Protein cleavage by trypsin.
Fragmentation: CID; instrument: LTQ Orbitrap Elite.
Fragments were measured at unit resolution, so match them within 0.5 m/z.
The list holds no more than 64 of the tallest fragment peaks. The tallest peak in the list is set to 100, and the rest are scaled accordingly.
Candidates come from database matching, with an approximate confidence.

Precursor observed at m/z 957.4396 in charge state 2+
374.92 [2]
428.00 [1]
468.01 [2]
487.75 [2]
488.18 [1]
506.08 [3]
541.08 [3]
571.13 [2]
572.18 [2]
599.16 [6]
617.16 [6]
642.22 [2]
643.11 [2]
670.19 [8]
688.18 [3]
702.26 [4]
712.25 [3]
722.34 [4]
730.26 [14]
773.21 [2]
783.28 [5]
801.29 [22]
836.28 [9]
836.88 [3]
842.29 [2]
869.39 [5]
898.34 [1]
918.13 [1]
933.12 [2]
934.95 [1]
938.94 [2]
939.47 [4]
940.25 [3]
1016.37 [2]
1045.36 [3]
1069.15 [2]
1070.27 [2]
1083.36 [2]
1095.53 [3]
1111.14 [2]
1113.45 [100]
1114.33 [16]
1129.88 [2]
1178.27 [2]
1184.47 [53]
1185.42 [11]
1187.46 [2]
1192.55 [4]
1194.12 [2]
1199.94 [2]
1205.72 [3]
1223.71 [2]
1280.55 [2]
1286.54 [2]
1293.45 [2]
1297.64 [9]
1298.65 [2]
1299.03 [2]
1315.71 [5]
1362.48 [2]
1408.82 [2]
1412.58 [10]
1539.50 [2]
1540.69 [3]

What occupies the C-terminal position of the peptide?
Arginine, i.e. R.

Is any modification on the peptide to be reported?
No, none to report.

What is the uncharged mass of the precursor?
M = (m/z − 1.00728) × 2 = 1912.865 Da.

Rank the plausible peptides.
#1 LEMGADIAPFFTDMAER (99%)

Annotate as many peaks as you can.
506.08 is y4 | 599.16 is b6-H2O | 617.16 is b6 | 702.26 is a7 | 712.25 is b7-H2O | 722.34 is y6 | 730.26 is b7 | 783.28 is b8-H2O | 801.29 is b8 | 836.28 is y15++ | 869.39 is y7 | 898.34 is b9 | 1016.37 is y8 | 1045.36 is b10 | 1095.53 is y9-H2O | 1113.45 is y9 | 1114.33 is y9 M+1 | 1184.47 is y10 | 1185.42 is y10 M+1 | 1192.55 is b11 | 1293.45 is b12 | 1297.64 is y11 | 1298.65 is y11 M+1 | 1412.58 is y12 | 1540.69 is y14

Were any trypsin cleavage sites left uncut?
Count: 0.

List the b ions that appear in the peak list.
b6, b7, b8, b9, b10, b11 and b12.